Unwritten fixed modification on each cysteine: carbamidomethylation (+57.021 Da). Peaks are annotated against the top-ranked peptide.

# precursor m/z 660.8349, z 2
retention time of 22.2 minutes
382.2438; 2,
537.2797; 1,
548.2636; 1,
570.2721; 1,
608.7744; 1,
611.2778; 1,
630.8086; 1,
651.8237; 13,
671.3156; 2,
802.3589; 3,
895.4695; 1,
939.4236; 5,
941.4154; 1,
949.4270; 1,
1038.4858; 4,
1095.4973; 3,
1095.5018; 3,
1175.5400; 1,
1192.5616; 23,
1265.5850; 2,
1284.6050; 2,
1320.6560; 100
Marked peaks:
* 382.2438 = b4
* 548.2636 = y9++
* 570.2721 = y4
* 651.8237 = precursor-H2O++
* 671.3156 = y5
* 802.3589 = y6
* 939.4236 = y7
* 1038.4858 = y8
* 1095.5018 = y9
* 1175.5400 = y10-NH3
* 1192.5616 = y10
* 1320.6560 = precursor
Hits: {"KPGVHMTMTYR": "high, 99%"}
Modifications: none; Molecular formula: C57H93N17O15S2; Calculated monoisotopic mass: 1319.6478 Da; Explained intensity: 92%; Residues the ladder does not order: M8-R11

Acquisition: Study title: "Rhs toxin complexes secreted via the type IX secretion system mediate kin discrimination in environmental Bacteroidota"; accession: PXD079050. Organism: Chryseobacterium nematophagum. Digestion enzyme: trypsin. Recorded on timsTOF HT.